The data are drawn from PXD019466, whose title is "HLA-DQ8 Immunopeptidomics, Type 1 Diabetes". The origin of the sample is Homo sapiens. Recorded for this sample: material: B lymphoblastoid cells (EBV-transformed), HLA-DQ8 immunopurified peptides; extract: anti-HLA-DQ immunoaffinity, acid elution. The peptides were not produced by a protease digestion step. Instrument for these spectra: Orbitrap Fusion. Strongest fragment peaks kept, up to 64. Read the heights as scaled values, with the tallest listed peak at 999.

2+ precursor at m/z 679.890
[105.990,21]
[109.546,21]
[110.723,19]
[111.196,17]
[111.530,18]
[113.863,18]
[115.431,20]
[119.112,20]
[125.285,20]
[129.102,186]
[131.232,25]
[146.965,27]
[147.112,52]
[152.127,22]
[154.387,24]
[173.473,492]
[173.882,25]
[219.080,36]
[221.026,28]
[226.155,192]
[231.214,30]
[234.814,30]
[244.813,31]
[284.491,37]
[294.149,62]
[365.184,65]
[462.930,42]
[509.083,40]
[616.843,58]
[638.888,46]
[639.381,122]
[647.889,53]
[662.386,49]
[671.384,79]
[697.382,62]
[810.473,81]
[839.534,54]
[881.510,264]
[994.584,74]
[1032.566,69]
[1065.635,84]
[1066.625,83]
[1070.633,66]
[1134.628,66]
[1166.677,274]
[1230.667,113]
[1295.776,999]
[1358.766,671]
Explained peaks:
147.112,y1+ +K
294.149,y2+ +M[Oxidation]
365.184,y3+ +A
662.386,y6+ +IAL
1032.566,y10+
1230.667,y12+ +PT
226.155,b2+ +KP
697.382,b7+
810.473,b8+ +I
881.510,b9+ +A
994.584,b10+ +L
1065.635,b11+ +A
129.102,y1-H2O+
839.534,y9-CH4SO+
1166.677,y12-CH4SO+
647.889,precursor-CH4SO++
671.384,precursor-NH3++
1358.766,precursor+
Putative IDs:
1. KPTEGALIALAM[Oxidation]K (confidence 99%)
Modified residues: oxidation on M12; Monoisotopic mass: 1357.7639 Da; Explained intensity: 50%; Order not shown by the fragments: E4-L7